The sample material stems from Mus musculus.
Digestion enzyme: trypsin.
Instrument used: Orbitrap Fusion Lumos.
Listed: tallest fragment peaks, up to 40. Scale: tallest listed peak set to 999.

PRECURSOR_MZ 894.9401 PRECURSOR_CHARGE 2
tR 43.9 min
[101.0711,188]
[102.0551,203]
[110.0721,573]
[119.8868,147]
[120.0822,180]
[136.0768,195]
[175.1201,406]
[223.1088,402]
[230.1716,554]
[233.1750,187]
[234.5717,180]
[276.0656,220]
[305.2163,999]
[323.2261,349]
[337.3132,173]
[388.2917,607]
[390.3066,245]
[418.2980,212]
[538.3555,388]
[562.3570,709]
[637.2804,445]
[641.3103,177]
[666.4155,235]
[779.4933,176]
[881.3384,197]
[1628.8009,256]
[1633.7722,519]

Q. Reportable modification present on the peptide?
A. Yes, record a TMTpro tag on the N-terminus and carbamidomethylation on C11.

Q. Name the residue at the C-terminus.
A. Residue: arginine (R).

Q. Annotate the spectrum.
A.
| m/z | ion |
|---|---|
| 305.2163 | tag ion |
| 637.2804 | y5 |
| 175.1201 | y1 |
| 390.3066 | a1 |
| 666.4155 | b3 |
| 418.2980 | b1 |
| 102.0551 | Imm-E |
| 881.3384 | y7 |
| 101.0711 | Imm-Q |
| 120.0822 | Imm-F |
| 779.4933 | b4 |

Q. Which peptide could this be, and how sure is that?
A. [+304.2071]-LTFLEEDSQSC[+57.0215]R
Estimated probability: 0.90